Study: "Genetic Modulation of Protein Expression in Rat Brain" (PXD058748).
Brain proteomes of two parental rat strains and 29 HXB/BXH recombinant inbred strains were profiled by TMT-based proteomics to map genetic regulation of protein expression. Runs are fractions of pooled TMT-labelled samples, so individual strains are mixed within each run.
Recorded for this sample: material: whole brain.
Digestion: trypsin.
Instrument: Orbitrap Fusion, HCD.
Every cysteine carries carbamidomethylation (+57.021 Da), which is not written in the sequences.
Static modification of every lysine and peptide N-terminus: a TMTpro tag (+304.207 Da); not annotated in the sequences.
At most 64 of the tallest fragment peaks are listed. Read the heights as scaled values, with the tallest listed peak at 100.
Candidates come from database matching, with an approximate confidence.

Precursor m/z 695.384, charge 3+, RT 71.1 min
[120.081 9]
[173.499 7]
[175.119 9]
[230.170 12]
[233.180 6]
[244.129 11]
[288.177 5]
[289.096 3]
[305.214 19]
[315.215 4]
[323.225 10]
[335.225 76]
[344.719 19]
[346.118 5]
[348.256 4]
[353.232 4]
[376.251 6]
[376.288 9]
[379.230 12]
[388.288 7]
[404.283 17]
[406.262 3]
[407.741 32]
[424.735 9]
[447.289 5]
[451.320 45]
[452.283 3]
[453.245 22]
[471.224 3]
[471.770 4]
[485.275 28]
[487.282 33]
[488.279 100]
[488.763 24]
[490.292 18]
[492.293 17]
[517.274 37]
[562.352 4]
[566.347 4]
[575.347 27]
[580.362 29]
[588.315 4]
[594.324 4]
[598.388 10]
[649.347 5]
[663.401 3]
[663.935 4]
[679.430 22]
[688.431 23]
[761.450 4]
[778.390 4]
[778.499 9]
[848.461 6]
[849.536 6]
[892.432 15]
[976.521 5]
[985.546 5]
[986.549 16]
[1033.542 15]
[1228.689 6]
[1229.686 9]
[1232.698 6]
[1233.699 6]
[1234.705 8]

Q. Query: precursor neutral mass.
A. Using (m/z − 1.00728) × 3, the mass is 2083.130 Da.

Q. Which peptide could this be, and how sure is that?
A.
1. AAQLCGAGMAAVVEK (0.99)

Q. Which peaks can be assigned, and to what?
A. 451.320 -> y1+ +K, 580.362 -> y2+ +E, 679.430 -> y3+ +V, 778.499 -> y4+ +V, 849.536 -> y5+ +A, 376.251 -> b1+ +A, 447.289 -> b2+ +A, 575.347 -> b3+ +Q, 688.431 -> b4+ +L, 848.461 -> b5+ +C, 976.521 -> b7+ +GA, 1033.542 -> b8+ +G, 562.352 -> y2-H2O+, 348.256 -> a1+, 289.096 -> int CGA, 346.118 -> int CGAG, 305.214 -> intact tag

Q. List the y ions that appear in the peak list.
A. y1, y2, y3, y4 and y5.

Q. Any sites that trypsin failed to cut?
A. Missed sites: 0.

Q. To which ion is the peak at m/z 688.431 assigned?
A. That peak, m/z 688.431, is b4+: the first 4 residues (AAQL), charge 1+.